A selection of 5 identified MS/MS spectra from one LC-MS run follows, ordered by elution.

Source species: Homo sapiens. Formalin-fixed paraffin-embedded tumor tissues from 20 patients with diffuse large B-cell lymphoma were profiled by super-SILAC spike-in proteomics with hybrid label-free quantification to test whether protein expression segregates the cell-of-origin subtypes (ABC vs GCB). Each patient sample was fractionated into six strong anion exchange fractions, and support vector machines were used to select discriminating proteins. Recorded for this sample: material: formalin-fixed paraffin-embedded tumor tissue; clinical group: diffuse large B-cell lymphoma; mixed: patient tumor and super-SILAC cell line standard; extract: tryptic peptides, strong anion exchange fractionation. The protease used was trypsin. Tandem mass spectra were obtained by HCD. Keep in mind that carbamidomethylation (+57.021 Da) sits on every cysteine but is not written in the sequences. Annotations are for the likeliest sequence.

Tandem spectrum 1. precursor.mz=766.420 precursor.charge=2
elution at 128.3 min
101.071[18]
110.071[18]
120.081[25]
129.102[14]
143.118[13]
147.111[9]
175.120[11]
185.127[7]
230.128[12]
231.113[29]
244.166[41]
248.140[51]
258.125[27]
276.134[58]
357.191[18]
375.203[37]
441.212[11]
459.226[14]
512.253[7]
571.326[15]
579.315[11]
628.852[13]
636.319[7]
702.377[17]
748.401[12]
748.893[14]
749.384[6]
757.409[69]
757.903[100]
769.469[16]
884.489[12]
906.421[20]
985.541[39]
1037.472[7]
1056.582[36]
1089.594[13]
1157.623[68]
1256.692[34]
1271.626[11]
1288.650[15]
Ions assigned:
y_1 +K 147.111
y_2 +P 244.166
y_5 +RGN 571.326
y_7 +VV 769.469
y_8 +D 884.489
y_9 +T 985.541
y_10 +A 1056.582
y_11 +T 1157.623
y_11²⁺ 579.315
y_12 +V 1256.692
y_12²⁺ 628.852
y_13²⁺ +F 702.377
b_2 +QF 276.134
b_3 +V 375.203
b_12 1288.650
y_1-H2O 129.102
b_2-H2O 258.125
b_3-H2O 357.191
b_4-NH3 459.226
b_12-NH3 1271.626
b_12-NH3²⁺ 636.319
a_1 101.071
a_2 248.140
parent-H2O²⁺ 757.409
parent-NH3²⁺ 757.903
F immonium 120.081
Peptide call: QFVTATDVVRGNPK
Posterior probability: 90%
Chemical formula: C67H110N20O21
Order not fixed by the main ion series: R10-N12

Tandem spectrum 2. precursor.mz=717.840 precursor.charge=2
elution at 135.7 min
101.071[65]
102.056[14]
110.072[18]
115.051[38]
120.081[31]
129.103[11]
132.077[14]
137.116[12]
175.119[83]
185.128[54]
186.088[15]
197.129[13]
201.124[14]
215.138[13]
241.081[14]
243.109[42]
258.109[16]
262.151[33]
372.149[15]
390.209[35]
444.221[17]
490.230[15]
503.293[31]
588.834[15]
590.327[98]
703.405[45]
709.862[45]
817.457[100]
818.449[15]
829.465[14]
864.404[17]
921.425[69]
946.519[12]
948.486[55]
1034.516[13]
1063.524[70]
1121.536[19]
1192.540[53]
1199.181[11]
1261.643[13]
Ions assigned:
y_1 +R 175.119
y_2 +S 262.151
y_3 +Q 390.209
y_4 +L 503.293
y_5 +S 590.327
y_6 +L 703.405
y_7 +N 817.457
y_8 +M 948.486
y_9 +D 1063.524
y_10 +E 1192.540
b_2 +GG 115.051
b_3 +Q 243.109
b_4 +E 372.149
int. GQ 186.088
int. LS 201.124
int. QE 258.109
Q immonium 101.071
E immonium 102.056
Peptide call: GGQEDMNLSLQSR
Posterior probability: 99%
Chemical formula: C56H95N19O23S
Order not fixed by the main ion series: none

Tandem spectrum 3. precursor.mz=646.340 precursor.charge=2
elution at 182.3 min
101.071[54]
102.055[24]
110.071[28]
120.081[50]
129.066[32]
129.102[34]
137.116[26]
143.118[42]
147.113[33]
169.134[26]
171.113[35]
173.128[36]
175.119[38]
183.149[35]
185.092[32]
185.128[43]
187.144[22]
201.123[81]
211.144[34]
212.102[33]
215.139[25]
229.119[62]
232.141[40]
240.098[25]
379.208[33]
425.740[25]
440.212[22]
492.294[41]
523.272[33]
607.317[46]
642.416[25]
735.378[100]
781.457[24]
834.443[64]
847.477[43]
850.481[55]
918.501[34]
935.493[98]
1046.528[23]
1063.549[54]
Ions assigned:
y_1 +R 175.119
y_2 +G 232.141
y_3 +F 379.208
y_4 +L 492.294
y_5 +D 607.317
y_6 +Q 735.378
y_7 +V 834.443
y_8 +T 935.493
y_9 +Q 1063.549
b_2 +VQ(+0.98) 229.119
y_9-NH3 1046.528
y_9-H2O²⁺ 523.272
b_4-H2O 440.212
a_2 201.123
Q immonium 101.071
F immonium 120.081
Peptide call: VQ(+0.98)QTVQDLFGR
Posterior probability: 90%
Chemical formula: C56H90N16O19
Order not fixed by the main ion series: V1-Q2

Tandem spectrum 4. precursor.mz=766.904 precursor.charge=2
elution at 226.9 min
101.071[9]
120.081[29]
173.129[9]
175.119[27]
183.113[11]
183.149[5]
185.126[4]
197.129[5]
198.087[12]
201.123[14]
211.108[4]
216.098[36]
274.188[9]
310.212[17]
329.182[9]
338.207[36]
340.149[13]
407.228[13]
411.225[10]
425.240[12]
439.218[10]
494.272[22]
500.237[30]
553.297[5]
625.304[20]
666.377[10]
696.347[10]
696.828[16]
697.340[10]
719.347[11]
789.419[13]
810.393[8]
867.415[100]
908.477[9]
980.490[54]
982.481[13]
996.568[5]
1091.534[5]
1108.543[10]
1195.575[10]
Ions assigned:
y_1 +R 175.119
y_2 +V 274.188
y_4 +GY 494.272
y_5 +M 625.304
y_6 +A 696.347
y_7 +N 810.393
y_8 +G 867.415
y_9 +I 980.490
y_10 +Q 1108.543
y_11 +S 1195.575
b_3 +(-17.03)-QLI 338.207
b_4 +S 425.240
b_5 +Q 553.297
b_6 +I 666.377
b_9 +GNA 908.477
y_10-NH3 1091.534
b_4-H2O 407.228
a_2 197.129
a_3 310.212
int. IS-CO 173.129
int. IS-H2O 183.113
int. SQ-H2O 198.087
int. IS 201.123
int. SQ 216.098
int. ISQ 329.182
Q immonium 101.071
Peptide call: (-17.03)-QLISQIGNAMGYVR
Posterior probability: 90%
Chemical formula: C67H109N19O20S
Order not fixed by the main ion series: Q1-I3, G11-Y12

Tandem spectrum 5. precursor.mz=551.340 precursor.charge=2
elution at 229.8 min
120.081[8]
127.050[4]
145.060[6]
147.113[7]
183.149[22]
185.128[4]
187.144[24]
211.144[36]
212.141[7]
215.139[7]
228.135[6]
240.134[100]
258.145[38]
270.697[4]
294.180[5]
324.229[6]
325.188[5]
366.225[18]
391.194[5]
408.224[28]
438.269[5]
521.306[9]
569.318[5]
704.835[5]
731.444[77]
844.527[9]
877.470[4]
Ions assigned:
y_1 +K 147.113
y_2 +F 294.180
y_3 +N 408.224
y_4 +I 521.306
y_6 +PL 731.444
y_6²⁺ 366.225
y_7 +L 844.527
b_1 +(+43.01)-T 145.060
b_2 +I 258.145
y_3-NH3 391.194
b_2-H2O 240.134
int. LP-CO 183.149
int. LP 211.144
int. IN 228.135
int. ILP 324.229
int. PLIN 438.269
F immonium 120.081
Peptide call: (+43.01)-TILPLINFK
Posterior probability: 99%
Chemical formula: C53H88N12O13
Order not fixed by the main ion series: P4-L5